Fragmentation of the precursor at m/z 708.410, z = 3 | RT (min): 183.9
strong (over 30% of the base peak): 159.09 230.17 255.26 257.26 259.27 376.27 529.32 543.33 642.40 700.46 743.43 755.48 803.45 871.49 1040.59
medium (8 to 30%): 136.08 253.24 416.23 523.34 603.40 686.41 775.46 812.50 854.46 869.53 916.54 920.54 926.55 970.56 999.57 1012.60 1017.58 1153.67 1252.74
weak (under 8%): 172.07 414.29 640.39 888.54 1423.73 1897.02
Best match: [TMT6plex]-GEILLGGGNIVQGYFK[TMT6plex] (very likely, 90%)
PTMs: a TMT 6/10/11-plex tag on the N-terminus and a TMT 6/10/11-plex tag on K16
Elemental formula: C93[13C]8H161N21[15N]2O26
Bond coverage: 14 of 15
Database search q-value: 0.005
From protein: long-chain-fatty-acid--CoA ligase (MGAL_10B058556, A0A8B6EWM2)
Measured neutral mass: 2122.208 Da
What each peak is: 376.27 is y1 | 523.34 is y2 | 686.41 is y3 | 743.43 is y4 | 871.49 is y5 | 970.56 is y6 | 416.23 is b2 | 529.32 is b3 | 642.40 is b4 | 755.48 is b5 | 812.50 is b6 | 869.53 is b7 | 926.55 is b8 | 1040.59 is b9 | 1153.67 is b10 | 1252.74 is b11 | 854.46 is y5-NH3 | 1012.60 is a9 | 172.07 is internal GN | 136.08 is imm. Y | 230.17 is intact tag

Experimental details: The sample comes from Mytilus galloprovincialis. Conditions of this sample: run type: fraction series; material: gills; mixed conditions: control, solvent control (acetone) and TDCPP 10 µg/L at 7 and 28 days; extract: high pH reversed-phase peptide fraction; fraction: fraction 7. Proteins were subjected to digestion with trypsin. The mass spectrometer used for acquisition was LTQ Orbitrap Elite.